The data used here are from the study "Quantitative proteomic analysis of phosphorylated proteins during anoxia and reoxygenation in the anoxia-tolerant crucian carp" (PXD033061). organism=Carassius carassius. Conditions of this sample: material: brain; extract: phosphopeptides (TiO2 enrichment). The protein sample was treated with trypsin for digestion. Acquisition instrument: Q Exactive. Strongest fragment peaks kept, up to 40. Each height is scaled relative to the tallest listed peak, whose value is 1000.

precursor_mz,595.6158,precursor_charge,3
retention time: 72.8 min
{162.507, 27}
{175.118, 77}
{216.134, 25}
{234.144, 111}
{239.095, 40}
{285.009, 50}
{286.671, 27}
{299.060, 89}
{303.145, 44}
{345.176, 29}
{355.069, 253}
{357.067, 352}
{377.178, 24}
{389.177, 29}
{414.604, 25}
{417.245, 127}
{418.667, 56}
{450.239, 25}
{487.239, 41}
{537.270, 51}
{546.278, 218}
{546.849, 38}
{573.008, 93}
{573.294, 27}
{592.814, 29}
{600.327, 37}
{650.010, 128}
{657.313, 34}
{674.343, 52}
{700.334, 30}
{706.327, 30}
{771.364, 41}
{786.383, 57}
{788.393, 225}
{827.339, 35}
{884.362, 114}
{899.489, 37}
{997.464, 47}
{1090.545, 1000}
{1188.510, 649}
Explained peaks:
m/z 175.118: y1
m/z 417.245: y3
m/z 450.239: b8-98^2+
m/z 487.239: b4-98
m/z 546.278: y4
m/z 600.327: b5-98
m/z 657.313: y5-17
m/z 674.343: y5
m/z 771.364: y6-17
m/z 786.383: b7-98
m/z 788.393: y6
m/z 827.339: b6
m/z 884.362: b7
m/z 997.464: b8
First choice: FRNS[+79.9663]IEGLNQEIER (very high)
Modifications: phosphorylation on S4; Monoisotopic mass: 1783.8254 Da; Error: +0.1 ppm; Share of listed intensity explained: 26%; Bond coverage: 7 of 13; Neutral mass: 1783.826 Da; Order taken from the database: F1-E6, I12-E13